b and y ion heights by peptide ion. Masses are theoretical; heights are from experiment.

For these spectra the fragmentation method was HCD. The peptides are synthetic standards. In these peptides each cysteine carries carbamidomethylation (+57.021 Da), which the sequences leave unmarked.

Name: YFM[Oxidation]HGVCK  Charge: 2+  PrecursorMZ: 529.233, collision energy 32
  147.113;41 (y1)
  300.650;19 (y5 2+)
  307.143;76 (y2)
  311.139;47 (b2)
  374.167;48 (y6 2+)
  376.165;4 (b6 2+)
  406.212;13 (y3)
  447.702;86 (y7 2+)
  456.181;1 (b7 2+)
  458.174;22 (b3)
  463.233;80 (y4)
  595.233;7 (b4)
  600.292;100 (y5)
  652.255;13 (b5)
  747.328;81 (y6)
  751.323;28 (b6)
  894.396;25 (y7)
  911.354;12 (b7)

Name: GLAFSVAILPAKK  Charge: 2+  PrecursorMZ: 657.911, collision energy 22
  147.113;11 (y1)
  171.113;17 (b2)
  242.150;43 (b3)
  275.208;3 (y2)
  346.245;2 (y3)
  389.218;18 (b4)
  443.298;80 (y4)
  463.805;5 (y9 2+)
  476.250;18 (b5)
  537.340;50 (y10 2+)
  556.382;38 (y5)
  572.858;66 (y11 2+)
  575.319;18 (b6)
  646.356;18 (b7)
  669.466;46 (y6)
  740.503;100 (y7)
  759.440;19 (b8)
  839.571;41 (y8)
  872.524;22 (b9)
  926.603;73 (y9)
  969.577;2 (b10)
  1073.672;23 (y10)
  1144.709;11 (y11)
  1168.709;3 (b12)

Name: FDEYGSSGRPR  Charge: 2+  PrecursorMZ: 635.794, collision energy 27
  175.119;6 (y1)
  263.103;6 (b2)
  272.172;13 (y2)
  392.145;11 (b3)
  440.225;26 (y8 2+)
  504.746;100 (y9 2+)
  562.260;4 (y10 2+)
  716.380;10 (y7)
  879.443;6 (y8)
  999.417;9 (b9)
  1123.513;12 (y10)

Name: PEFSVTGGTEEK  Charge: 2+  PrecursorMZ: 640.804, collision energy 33
  147.113;9 (y1)
  227.103;100 (b2)
  276.155;9 (y2)
  374.171;20 (b3)
  405.198;5 (y3)
  461.203;10 (b4)
  506.246;6 (y4)
  560.271;3 (b5)
  563.267;8 (y5)
  620.289;27 (y6)
  661.319;2 (b6)
  718.341;1 (b7)
  721.336;54 (y7)
  820.405;18 (y8)
  907.437;34 (y9)
  1054.505;47 (y10)
  1183.548;18 (y11)

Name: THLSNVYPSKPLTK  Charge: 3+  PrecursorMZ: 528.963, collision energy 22
  147.113;2 (y1)
  239.114;20 (b2)
  248.160;1 (y2)
  277.140;1 (b5 2+)
  326.674;9 (b6 2+)
  352.198;6 (b3)
  385.742;43 (y7 2+)
  408.206;8 (b7 2+)
  439.230;1 (b4)
  456.732;1 (b8 2+)
  458.297;6 (y4)
  467.274;13 (y8 2+)
  553.273;12 (b5)
  573.830;1 (y10 2+)
  586.392;2 (y5)
  617.346;10 (y11 2+)
  652.341;97 (b6)
  673.424;6 (y6)
  673.888;44 (y12 2+)
  719.888;2 (b13 2+)
  742.417;1 (y13 2+)
  770.477;100 (y7)
  815.405;21 (b7)
  933.540;5 (y8)

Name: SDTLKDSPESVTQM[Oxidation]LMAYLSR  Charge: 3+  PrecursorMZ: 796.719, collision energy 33
  175.119;73 (y1)
  203.066;11 (b2)
  262.151;43 (y2)
  304.114;32 (b3)
  375.235;37 (y3)
  530.743;23 (b10 2+)
  538.298;66 (y4)
  609.336;100 (y5)
  630.801;25 (b12 2+)
  660.320;14 (b6)
  694.831;7 (b13 2+)
  740.376;69 (y6)
  747.352;36 (b7)
  844.405;10 (b8)
  853.460;48 (y7)
  973.447;49 (b9)
  1000.495;70 (y8)
  1060.479;32 (b10)
  1128.554;30 (y9)
  1159.548;12 (b11)
  1229.602;36 (y10)
  1260.595;12 (b12)

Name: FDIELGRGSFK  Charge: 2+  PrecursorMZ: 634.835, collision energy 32
  147.113;59 (y1)
  263.103;66 (b2)
  294.181;19 (y2)
  376.187;27 (b3)
  382.724;4 (y7 2+)
  438.235;10 (y4)
  447.246;17 (y8 2+)
  503.788;92 (y9 2+)
  505.229;21 (b4)
  561.301;36 (y10 2+)
  594.336;6 (y5)
  618.313;7 (b5)
  651.357;66 (y6)
  764.441;75 (y7)
  893.484;100 (y8)
  975.489;14 (b9)
  1006.568;42 (y9)
  1121.595;36 (y10)
  1122.558;33 (b10)

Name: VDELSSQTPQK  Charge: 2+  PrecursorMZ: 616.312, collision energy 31
  147.113;11 (y1)
  215.103;49 (b2)
  275.171;2 (y2)
  344.145;53 (b3)
  372.224;46 (y3)
  457.229;6 (b4)
  473.272;16 (y4)
  509.264;2 (y9 2+)
  544.261;2 (b5)
  601.330;8 (y5)
  688.362;33 (y6)
  759.352;5 (b7)
  775.394;100 (y7)
  888.479;30 (y8)
  1017.521;20 (y9)
  1132.548;17 (y10)

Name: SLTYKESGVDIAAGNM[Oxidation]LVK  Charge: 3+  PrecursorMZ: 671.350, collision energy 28
  147.113;15 (y1)
  201.123;34 (b2)
  246.181;3 (y2)
  302.171;7 (b3)
  359.265;2 (y3)
  374.705;7 (y7 2+)
  410.223;8 (y8 2+)
  466.765;2 (y9 2+)
  483.251;2 (b9 2+)
  506.301;3 (y4)
  540.764;22 (b10 2+)
  597.306;11 (b11 2+)
  620.344;9 (y5)
  632.825;3 (b12 2+)
  677.365;74 (y6)
  722.372;6 (b6)
  748.402;87 (y7)
  809.404;2 (b7)
  819.439;77 (y8)
  827.393;2 (b16 2+)
  855.940;3 (y16 2+)
  866.425;10 (b8)
  883.935;3 (b17 2+)
  906.464;12 (y17 2+)
  932.523;7 (y9)
  965.494;16 (b9)
  1047.550;7 (y10)
  1080.521;100 (b10)
  1193.605;9 (b11)

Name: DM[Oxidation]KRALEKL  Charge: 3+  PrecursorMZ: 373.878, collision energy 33
  132.102;100 (y1)
  260.197;31 (y2)
  263.070;8 (b2)
  274.136;7 (b4 2+)
  365.235;26 (y6 2+)
  366.197;6 (b6 2+)
  389.239;14 (y3)
  429.282;74 (y7 2+)
  430.718;11 (b7 2+)
  494.766;15 (b8 2+)
  502.800;10 (y8 2+)
  573.361;6 (y5)
  731.387;11 (b6)
  860.429;21 (b7)

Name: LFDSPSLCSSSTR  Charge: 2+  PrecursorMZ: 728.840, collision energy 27
  175.119;2 (y1)
  261.160;37 (b2)
  276.167;2 (y2)
  363.199;4 (y3)
  376.187;29 (b3)
  405.692;1 (y7 2+)
  449.208;1 (y8 2+)
  450.231;5 (y4)
  463.219;22 (b4)
  497.735;46 (y9 2+)
  537.263;14 (y5)
  541.251;20 (y10 2+)
  560.271;2 (b5)
  598.764;3 (y11 2+)
  647.304;2 (b6)
  672.298;6 (y12 2+)
  697.293;29 (y6)
  760.388;2 (b7)
  810.377;11 (y7)
  897.409;15 (y8)
  920.418;1 (b8)
  994.462;100 (y9)
  1007.450;1 (b9)
  1081.494;30 (y10)
  1196.521;63 (y11)
  1343.590;5 (y12)

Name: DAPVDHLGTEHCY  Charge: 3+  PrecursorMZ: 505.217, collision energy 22
  182.081;2 (y1)
  187.071;18 (b2)
  284.124;1 (b3)
  342.112;3 (y2)
  440.187;2 (y7 2+)
  479.171;1 (y3)
  508.716;2 (y8 2+)
  566.230;4 (y9 2+)
  608.213;1 (y4)
  615.764;11 (y10 2+)
  664.290;100 (y11 2+)
  709.261;1 (y5)
  766.282;3 (y6)
  879.367;1 (y7)
  1016.425;1 (y8)
  1131.452;1 (y9)

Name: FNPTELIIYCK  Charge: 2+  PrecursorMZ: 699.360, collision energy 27
  147.113;3 (y1)
  262.119;35 (b2)
  307.143;10 (y2)
  359.171;1 (b3)
  460.219;1 (b4)
  470.207;18 (y3)
  520.278;1 (y8 2+)
  568.805;100 (y9 2+)
  583.291;21 (y4)
  589.262;1 (b5)
  625.826;3 (y10 2+)
  696.375;15 (y5)
  702.346;2 (b6)
  809.459;14 (y6)
  815.430;1 (b7)
  928.514;1 (b8)
  938.502;14 (y7)
  1039.549;11 (y8)
  1091.577;1 (b9)
  1136.602;53 (y9)
  1250.645;1 (y10)

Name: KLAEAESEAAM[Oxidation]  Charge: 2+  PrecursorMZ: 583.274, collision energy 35
  166.053;100 (y1)
  237.090;41 (y2)
  242.186;2 (b2)
  308.127;7 (y3)
  313.223;3 (b3)
  321.676;1 (b6 2+)
  429.714;1 (b8 2+)
  437.170;1 (y4)
  442.266;4 (b4)
  465.232;1 (b9 2+)
  513.303;5 (b5)
  524.202;1 (y5)
  642.346;6 (b6)
  653.245;1 (y6)
  724.282;1 (y7)
  729.378;5 (b7)
  858.420;11 (b8)
  929.457;14 (b9)
  1000.495;11 (b10)